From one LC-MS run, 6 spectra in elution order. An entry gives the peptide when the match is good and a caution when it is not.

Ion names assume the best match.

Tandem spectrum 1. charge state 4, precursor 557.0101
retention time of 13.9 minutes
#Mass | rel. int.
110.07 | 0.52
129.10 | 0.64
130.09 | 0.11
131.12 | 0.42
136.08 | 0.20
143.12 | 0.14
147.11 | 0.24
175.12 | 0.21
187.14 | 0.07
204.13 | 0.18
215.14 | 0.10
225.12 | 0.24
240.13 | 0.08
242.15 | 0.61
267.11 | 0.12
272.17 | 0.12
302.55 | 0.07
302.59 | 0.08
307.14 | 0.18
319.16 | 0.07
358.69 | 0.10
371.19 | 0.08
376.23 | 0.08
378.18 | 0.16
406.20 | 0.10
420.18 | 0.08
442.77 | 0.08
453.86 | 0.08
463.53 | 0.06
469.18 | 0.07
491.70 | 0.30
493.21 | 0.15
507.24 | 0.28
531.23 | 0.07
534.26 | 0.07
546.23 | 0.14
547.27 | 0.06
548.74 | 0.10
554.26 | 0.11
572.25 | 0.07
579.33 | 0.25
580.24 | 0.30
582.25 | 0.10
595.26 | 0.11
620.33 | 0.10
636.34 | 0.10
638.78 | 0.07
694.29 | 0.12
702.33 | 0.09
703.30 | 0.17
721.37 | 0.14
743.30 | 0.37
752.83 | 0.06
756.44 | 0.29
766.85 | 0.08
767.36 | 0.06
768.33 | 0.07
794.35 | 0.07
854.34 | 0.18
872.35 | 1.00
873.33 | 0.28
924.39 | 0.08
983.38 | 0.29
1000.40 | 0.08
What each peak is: H immonium 110.07; y1-H2O 129.10; y1-NH3 130.09; y1 147.11; y2 204.13; y3 319.16; y4 406.20; y5 507.24; b8^2 531.23; b4 572.25; b9^2 595.26; y6 620.33; b10^2 638.78; b11-H2O^2 694.29; b11^2 703.30; y7 721.37; b12^2 752.83; b13-H2O^2 794.35; b7 924.39
Putative peptide: [Carbamidomethyl]-RNEDNTHHQSEVTLTSDGK (prob. 35%) or RNE[Carbamidomethyl]DNTHHQSEVTLTSDGK (prob. 15%) or RNED[Carbamidomethyl]NTHHQSEVTLTSDGK (prob. 15%)
The fragments leave the site open.

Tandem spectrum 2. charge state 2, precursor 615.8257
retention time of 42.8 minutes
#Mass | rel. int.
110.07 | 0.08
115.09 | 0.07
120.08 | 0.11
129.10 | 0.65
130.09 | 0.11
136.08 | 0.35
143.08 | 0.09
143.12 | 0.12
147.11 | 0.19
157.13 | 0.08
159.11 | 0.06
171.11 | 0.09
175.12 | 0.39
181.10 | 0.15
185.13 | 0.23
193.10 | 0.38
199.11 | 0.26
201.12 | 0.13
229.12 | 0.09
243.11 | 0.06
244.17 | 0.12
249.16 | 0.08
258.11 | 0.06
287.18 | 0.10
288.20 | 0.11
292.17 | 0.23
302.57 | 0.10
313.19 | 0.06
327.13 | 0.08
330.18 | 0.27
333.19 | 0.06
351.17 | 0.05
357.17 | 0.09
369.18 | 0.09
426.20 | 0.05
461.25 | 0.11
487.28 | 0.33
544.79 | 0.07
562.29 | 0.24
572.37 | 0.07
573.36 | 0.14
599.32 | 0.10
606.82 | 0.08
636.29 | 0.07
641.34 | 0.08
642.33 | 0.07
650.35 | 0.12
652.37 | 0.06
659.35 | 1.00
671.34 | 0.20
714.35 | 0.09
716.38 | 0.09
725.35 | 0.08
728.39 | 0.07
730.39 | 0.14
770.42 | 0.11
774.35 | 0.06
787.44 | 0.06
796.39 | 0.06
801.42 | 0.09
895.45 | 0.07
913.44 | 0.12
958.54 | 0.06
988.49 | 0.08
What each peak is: a2 115.09; b2 143.08; y1 175.12; b3 258.11; b4-H2O 327.13; b5-H2O 426.20; y8^2 487.28; y9^2 544.79; parent-H2O^2 606.82; y5-NH3 671.34; y6-NH3 770.42; y6 787.44
Putative peptide: AADSVVDEIRR (prob. 85%)

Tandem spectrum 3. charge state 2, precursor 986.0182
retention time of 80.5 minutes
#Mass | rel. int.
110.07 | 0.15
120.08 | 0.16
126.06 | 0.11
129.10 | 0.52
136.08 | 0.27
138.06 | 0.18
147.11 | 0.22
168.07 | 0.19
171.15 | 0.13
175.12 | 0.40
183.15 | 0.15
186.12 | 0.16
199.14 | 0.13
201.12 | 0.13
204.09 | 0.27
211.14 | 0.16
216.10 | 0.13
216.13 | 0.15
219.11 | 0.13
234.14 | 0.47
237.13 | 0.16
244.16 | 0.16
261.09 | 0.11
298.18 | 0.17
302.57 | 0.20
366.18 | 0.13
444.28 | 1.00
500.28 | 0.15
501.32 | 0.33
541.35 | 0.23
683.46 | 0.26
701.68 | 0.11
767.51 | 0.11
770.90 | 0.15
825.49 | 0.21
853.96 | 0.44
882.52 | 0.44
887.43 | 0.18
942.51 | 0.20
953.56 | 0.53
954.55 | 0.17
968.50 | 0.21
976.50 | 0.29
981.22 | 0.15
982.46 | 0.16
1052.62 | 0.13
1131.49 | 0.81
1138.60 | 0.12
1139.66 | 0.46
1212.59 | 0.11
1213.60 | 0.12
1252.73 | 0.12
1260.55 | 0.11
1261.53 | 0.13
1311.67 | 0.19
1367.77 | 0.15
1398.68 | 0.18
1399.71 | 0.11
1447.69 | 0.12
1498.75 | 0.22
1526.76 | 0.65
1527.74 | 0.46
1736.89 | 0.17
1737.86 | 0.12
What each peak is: y1-H2O 129.10; y1 147.11; y2-H2O 216.13; y2 234.14; b2 261.09; internal-PLS 298.18; y4 444.28; b7 887.43; b10 1212.59; b10 iso1 1213.60; b11 1311.67; b12 1398.68; a13 1498.75; b13 1526.76; b15 1736.89
Putative peptide: EMVEELRPEVVSQPLSK with an M+1 precursor (prob. 98%)

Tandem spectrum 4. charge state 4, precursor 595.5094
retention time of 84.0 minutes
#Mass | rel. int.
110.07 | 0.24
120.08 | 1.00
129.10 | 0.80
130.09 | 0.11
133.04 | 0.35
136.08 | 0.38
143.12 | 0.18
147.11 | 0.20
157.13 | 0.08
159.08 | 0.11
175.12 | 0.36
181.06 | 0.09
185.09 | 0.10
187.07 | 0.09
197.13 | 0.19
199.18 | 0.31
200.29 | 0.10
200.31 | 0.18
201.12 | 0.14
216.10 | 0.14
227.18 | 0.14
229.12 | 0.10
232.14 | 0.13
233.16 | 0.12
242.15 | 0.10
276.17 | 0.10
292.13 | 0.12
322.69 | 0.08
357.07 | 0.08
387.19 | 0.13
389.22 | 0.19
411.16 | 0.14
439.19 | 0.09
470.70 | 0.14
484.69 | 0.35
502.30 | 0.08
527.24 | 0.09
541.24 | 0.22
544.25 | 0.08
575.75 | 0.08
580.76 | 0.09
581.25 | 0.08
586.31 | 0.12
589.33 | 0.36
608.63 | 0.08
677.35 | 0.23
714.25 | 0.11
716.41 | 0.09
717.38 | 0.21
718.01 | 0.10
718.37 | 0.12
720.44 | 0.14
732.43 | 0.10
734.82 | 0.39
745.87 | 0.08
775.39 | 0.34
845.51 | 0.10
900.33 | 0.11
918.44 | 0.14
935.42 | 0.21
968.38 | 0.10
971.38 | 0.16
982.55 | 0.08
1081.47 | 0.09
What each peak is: H immonium 110.07; F immonium 120.08; C(cam) immonium 133.04; y1 175.12; internal-GESL 387.19; y3 389.22; b6^2 411.16; b7^2 484.69; y4 502.30; b8^2 541.24; y5 589.33; y6 718.37; y7 775.39; y8 935.42; b7 968.38; b8 1081.47
Putative peptide: HWHEAC[Carbamidomethyl]FLC[Carbamidomethyl]TTC[Carbamidomethyl]GESLVDR with an M+1 precursor (prob. 99%)

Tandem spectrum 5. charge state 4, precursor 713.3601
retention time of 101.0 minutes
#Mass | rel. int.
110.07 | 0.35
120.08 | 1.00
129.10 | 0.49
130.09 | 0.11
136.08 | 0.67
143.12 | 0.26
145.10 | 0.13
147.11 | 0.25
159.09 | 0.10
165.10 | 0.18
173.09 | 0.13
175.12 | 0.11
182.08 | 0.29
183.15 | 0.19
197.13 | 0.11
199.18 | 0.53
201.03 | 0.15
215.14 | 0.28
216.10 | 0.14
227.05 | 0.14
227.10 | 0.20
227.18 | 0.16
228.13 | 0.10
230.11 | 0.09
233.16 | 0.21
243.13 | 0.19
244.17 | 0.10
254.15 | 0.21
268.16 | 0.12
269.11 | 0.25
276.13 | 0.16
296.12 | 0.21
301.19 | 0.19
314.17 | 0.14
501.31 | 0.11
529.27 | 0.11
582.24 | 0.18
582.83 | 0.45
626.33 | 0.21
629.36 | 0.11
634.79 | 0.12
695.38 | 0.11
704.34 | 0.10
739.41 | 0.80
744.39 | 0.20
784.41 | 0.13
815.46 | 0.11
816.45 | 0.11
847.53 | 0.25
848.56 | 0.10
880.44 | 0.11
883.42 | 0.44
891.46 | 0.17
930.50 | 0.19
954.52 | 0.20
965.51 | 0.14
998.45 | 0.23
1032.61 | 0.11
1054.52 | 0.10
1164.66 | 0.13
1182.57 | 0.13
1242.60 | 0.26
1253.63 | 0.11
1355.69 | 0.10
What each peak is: H immonium 110.07; F immonium 120.08; y1-H2O 129.10; y1-NH3 130.09; Y immonium 136.08; y1 147.11; a2 199.18; b2 227.18; y2 244.17; internal-VGP 254.15; y3 301.19; y6 629.36; y7 744.39; y8 891.46; y9 1054.52; y11 1242.60; y12 1355.69
Putative peptide: LLFSHTTQGDLSGHISTYFDQTVGPK with an M+1 precursor (prob. 90%)

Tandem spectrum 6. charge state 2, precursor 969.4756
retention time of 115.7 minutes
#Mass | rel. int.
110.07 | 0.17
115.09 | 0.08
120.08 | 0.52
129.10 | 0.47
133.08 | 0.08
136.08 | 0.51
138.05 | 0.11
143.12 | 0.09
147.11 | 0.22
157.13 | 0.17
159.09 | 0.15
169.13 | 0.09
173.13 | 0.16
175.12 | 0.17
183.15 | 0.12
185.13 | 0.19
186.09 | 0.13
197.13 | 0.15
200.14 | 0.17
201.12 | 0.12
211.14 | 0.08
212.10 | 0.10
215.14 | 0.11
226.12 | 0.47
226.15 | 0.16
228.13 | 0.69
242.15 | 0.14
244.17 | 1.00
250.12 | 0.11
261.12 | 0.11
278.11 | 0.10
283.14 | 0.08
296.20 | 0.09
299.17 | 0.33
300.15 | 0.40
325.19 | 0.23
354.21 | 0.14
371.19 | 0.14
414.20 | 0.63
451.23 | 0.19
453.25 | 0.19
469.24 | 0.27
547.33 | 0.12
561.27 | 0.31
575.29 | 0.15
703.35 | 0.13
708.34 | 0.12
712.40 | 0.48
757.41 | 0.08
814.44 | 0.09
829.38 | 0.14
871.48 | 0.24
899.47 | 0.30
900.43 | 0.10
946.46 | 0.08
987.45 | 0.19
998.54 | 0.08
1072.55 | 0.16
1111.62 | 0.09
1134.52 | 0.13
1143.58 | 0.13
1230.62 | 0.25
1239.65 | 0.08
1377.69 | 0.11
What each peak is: F immonium 120.08; y1-H2O 129.10; y1 147.11; a2 200.14; internal-PGA 226.12; y2-H2O 226.15; b2 228.13; y2 244.17; b3 299.17; internal-LAD 300.15; internal-PGAK 354.21; b4 414.20; internal-PGAKD 469.24; b5 561.27; b6 708.34; y7 712.40; y10 1072.55; y11 1143.58; y12 1230.62; y13 1377.69
Putative peptide: [Carbamyl]-ALADFFSASC[Carbamidomethyl]LPGAKDPK (prob. 85%)

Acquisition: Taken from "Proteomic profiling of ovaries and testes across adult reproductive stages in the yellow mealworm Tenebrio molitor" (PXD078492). The sample was prepared from Tenebrio molitor. The sample: material: ovary; time: 1 days post-eclosion. Protease for the digest: trypsin. Setup: Q Exactive HF, HCD.